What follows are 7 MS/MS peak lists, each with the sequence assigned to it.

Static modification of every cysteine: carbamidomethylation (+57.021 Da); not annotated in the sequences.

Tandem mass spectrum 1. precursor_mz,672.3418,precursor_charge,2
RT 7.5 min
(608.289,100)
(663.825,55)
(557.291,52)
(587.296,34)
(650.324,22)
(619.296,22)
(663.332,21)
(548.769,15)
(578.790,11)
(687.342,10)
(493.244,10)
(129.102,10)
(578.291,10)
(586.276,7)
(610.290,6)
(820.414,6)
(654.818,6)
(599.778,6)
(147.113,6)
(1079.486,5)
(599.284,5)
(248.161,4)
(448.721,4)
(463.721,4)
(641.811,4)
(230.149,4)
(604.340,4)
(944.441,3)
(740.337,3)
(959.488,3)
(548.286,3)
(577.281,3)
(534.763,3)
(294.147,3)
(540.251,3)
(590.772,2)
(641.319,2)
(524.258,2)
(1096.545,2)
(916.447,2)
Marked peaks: y1-H2O (129.102) | y1 (147.113) | y2-H2O (230.149) | y2 (248.161) | b7²⁺ (448.721) | b4 (524.258) | b9-NH3²⁺ (540.251) | y9-H2O²⁺ (548.286) | y9²⁺ (557.291) | b10-NH3²⁺ (590.772) | b10²⁺ (599.284) | y5 (604.340) | p-H2O²⁺ (663.332) | p-NH3²⁺ (663.825) | b6 (740.337) | y7 (820.414) | y8-NH3 (959.488) | b9-NH3 (1079.486) | y9-NH3 (1096.545)
Peptide candidates:
#1 TEHRSERAETK | 0.90
Modified residues: none; Backbone bonds with an ion: 6 of 10

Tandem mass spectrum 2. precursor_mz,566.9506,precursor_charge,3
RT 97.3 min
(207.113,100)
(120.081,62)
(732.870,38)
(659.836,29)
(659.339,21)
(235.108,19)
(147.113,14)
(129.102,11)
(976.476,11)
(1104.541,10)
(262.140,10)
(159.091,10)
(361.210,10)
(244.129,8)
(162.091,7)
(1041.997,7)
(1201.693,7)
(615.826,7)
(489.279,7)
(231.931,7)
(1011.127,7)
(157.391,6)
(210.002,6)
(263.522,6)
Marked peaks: immonium F (120.081) | y1-H2O (129.102) | y1 (147.113) | immonium W (159.091) | a2 (207.113) | b2 (235.108) | y2-H2O (244.129) | y2 (262.140) | y3 (361.210) | y10²⁺ (615.826) | y11²⁺ (659.339) | y11²⁺ isotope (659.836) | y12²⁺ (732.870)
Peptide candidates:
#1 SFFSAARAWWQVDK | 0.90
Modified residues: none; Backbone bonds with an ion: 6 of 13

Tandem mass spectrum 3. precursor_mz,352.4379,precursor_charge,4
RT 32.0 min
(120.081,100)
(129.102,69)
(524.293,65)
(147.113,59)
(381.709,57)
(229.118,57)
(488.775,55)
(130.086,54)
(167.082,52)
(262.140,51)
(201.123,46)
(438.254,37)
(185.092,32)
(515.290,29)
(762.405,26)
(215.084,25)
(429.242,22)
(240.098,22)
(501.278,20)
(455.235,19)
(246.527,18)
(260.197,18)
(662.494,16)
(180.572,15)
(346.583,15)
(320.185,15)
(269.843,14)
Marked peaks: y1-H2O (129.102) | y1-NH3 (130.086) | y1 (147.113) | y3-NH3²⁺ (180.572) | a2 (201.123) | b2 (229.118) | y2 (262.140) | y6²⁺ (381.709) | y7-H2O²⁺ (429.242) | y7²⁺ (438.254) | y8²⁺ (488.775) | int(TRKD) (501.278) | y9-H2O²⁺ (515.290) | y9²⁺ (524.293) | y6 (762.405)
Peptide candidates:
#1 VEMATLTRKDDK | 0.99
Modified residues: none; Backbone bonds with an ion: 7 of 11

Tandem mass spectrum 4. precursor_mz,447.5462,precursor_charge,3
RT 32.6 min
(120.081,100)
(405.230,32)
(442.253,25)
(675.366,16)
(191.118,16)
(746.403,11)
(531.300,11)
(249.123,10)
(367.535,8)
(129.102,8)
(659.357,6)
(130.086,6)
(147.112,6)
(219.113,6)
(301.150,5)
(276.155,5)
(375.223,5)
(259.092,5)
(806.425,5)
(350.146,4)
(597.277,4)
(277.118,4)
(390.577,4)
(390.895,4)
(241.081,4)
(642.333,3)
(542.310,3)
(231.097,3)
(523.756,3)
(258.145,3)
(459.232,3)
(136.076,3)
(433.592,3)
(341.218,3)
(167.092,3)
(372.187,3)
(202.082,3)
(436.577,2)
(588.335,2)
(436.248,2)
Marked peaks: immonium F (120.081) | y1-H2O (129.102) | y1-NH3 (130.086) | y1 (147.112) | int(EE-CO) (231.097) | int(EE-H2O) (241.081) | a2 (249.123) | int(EE) (259.092) | b2 (277.118) | y8-H2O²⁺ (459.232) | y9-H2O²⁺ (523.756) | y5 (531.300) | y10²⁺ (597.277) | y6-NH3 (642.333) | y6 (659.357) | y7 (806.425)
Peptide candidates:
#1 FEEEFQNGRGK | 0.99
Modified residues: none; Backbone bonds with an ion: 6 of 10

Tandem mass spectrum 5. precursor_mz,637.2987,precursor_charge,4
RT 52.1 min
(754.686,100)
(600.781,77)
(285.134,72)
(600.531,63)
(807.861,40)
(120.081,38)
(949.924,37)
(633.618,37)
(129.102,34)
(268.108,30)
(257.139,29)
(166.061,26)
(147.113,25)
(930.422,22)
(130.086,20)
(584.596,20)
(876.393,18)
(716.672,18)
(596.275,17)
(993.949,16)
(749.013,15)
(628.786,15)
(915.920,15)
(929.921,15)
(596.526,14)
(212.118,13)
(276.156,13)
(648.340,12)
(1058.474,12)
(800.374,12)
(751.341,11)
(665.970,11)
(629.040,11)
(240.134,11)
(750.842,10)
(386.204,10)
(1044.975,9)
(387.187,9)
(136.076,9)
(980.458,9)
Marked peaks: immonium F (120.081) | y1-H2O (129.102) | y1-NH3 (130.086) | immonium Y (136.076) | y1 (147.113) | a2 (257.139) | y2 (276.156) | b2 (285.134) | y3-H2O (386.204) | y3-NH3 (387.187) | y19⁴⁺ (600.531) | y19⁴⁺ isotope (600.781) | b15³⁺ (633.618) | y5 (648.340) | b16³⁺ (665.970) | y17³⁺ (716.672) | y18³⁺ (754.686) | y19³⁺ (800.374) | b15²⁺ (949.924)
Peptide candidates:
#1 FHNYNRFNNSRNGYNPFQEK | 0.90
Modified residues: none; Backbone bonds with an ion: 7 of 19

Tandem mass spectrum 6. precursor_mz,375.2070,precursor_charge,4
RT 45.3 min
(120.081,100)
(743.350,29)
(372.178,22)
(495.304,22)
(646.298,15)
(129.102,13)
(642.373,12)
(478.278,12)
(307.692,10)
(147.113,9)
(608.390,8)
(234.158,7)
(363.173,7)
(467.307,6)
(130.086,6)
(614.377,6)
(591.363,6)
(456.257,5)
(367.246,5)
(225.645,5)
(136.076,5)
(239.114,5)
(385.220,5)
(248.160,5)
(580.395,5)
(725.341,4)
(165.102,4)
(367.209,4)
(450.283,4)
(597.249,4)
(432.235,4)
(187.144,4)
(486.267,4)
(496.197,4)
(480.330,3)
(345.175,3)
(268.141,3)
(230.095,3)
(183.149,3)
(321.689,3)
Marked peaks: immonium F (120.081) | y1-H2O (129.102) | y1-NH3 (130.086) | y1 (147.113) | int(TH) (239.114) | y2 (248.160) | b5²⁺ (321.689) | y6-H2O²⁺ (363.173) | y3-H2O (367.209) | int(RPL) (367.246) | y6²⁺ (372.178) | y3 (385.220) | b3 (432.235) | int(RPLL) (480.330) | y4 (486.267) | int(QRPL) (495.304) | int(PCTH) (496.197) | int(PCTHT) (597.249) | a5 (614.377) | b5 (642.373) | y5 (646.298) | y6-H2O (725.341) | y6 (743.350)
Peptide candidates:
#1 FQRPLLPCTHTK | 0.99
Modified residues: only the fixed ones; Backbone bonds with an ion: 8 of 11

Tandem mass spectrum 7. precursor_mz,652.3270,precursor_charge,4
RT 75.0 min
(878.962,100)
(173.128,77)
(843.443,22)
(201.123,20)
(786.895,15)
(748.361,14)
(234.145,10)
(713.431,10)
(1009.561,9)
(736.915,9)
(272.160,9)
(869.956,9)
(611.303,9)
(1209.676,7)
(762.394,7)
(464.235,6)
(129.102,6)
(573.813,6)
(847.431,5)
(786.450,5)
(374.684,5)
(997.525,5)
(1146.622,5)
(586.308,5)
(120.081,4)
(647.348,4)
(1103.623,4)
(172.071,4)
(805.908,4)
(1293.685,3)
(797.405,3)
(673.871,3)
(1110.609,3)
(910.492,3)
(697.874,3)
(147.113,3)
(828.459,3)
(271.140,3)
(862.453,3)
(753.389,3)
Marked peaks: immonium F (120.081) | y1-H2O (129.102) | y1 (147.113) | b2 (172.071) | y6 (713.431) | y13²⁺ (736.915) | y14²⁺ (786.450) | y7 (828.459) | y9 (1103.623)
Peptide candidates:
#1 NGSEFEQNEVGNVVFKDPIAREK | 0.90
Modified residues: none; Backbone bonds with an ion: 7 of 22

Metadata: The sample was taken from Trichoplusia ni. Recorded for this sample: strain: High Five cells; material: purified recombinant human UBR4/KCMF1/CALM1 complex with copurified insect proteins; extract: HisTrap affinity and size-exclusion purification. Digestion enzyme: trypsin. Which instrument and fragmentation? Orbitrap Exploris 480 and HCD.